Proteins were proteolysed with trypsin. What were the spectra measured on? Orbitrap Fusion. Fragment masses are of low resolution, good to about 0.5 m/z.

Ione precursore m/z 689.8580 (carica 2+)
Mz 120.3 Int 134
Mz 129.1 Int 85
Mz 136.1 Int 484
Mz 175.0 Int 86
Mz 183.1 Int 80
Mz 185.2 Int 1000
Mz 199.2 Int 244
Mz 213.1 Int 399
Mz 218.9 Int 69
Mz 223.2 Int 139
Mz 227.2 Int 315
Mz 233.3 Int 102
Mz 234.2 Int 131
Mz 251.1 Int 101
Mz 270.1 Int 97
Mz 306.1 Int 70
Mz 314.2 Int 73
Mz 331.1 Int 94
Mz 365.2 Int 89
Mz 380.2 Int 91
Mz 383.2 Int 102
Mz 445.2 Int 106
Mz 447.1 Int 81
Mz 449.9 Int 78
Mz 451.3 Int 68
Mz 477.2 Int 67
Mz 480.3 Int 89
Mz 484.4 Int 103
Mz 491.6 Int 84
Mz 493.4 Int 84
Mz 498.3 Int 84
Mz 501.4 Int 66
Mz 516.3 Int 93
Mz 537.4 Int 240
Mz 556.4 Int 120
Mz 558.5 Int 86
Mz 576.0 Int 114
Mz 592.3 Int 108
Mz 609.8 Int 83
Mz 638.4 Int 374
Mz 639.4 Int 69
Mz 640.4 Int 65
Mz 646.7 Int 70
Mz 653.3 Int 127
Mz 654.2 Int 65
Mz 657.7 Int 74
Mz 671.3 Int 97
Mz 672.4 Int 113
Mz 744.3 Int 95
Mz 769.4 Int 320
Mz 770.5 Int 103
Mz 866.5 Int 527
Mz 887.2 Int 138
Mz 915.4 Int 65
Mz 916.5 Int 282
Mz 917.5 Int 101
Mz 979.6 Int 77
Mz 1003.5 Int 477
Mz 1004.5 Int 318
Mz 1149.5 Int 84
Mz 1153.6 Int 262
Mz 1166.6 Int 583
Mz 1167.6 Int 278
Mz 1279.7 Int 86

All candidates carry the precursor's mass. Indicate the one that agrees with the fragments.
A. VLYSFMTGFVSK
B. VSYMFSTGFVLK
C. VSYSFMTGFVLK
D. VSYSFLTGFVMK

A = VLYSFMTGFVSK.

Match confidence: confident, 99%
Peak annotations: y2 = 234.2, y4 = 480.3, y5 = 537.4, y6 = 638.4, y7 = 769.4, y8 = 916.5, y9 = 1003.5, y10 = 1166.6, y11 = 1279.7, b2 = 213.1, y1-H2O = 129.1, y8-H2O²⁺ = 449.9, y9-H2O²⁺ = 493.4, b4-H2O = 445.2, b5-H2O = 592.3, a2 = 185.2, Imm-Y = 136.1, y6+i = 639.4, y7+i = 770.5, y8+i = 917.5, y9+i = 1004.5, y10+i = 1167.6